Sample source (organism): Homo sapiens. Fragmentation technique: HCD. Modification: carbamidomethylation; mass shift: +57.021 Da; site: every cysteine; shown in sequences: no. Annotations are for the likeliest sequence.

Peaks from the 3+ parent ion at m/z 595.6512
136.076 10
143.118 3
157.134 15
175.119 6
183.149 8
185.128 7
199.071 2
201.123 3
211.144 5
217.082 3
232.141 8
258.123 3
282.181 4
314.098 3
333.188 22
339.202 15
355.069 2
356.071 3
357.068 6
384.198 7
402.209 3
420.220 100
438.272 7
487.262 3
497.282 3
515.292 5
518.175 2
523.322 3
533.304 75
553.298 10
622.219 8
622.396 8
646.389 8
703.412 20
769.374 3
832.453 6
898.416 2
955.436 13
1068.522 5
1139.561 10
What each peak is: 420.220 is y4; 533.304 is y5; 333.188 is y3; 703.412 is y7; 157.134 is a2; 339.202 is internal-PIQ; 553.298 is internal-PIQVD; 1139.561 is b11; 232.141 is y2; 183.149 is internal-LP-CO; 622.396 is b6; 646.389 is y6; 438.272 is internal-PIQV; 185.128 is b2; 175.119 is y1; 832.453 is y8; 211.144 is internal-LP; 515.292 is y5-H2O; 282.181 is b3; 523.322 is b5; 402.209 is y4-H2O; 201.123 is internal-LS; 217.082 is internal-SE; 199.071 is internal-SE-H2O
Sequences that fit:
- ALPIQVDSEEGLLSTGR 0.99
Modified residues: none | Elemental formula: C76H129N21O28 | Theoretical neutral mass: 1783.9316 Da | Matched intensity: 83% | Bond coverage: 12 of 16 | Precursor neutral mass: 1783.932 Da | Residues the ladder does not order: A1-L2, I4-Q5, D7-E9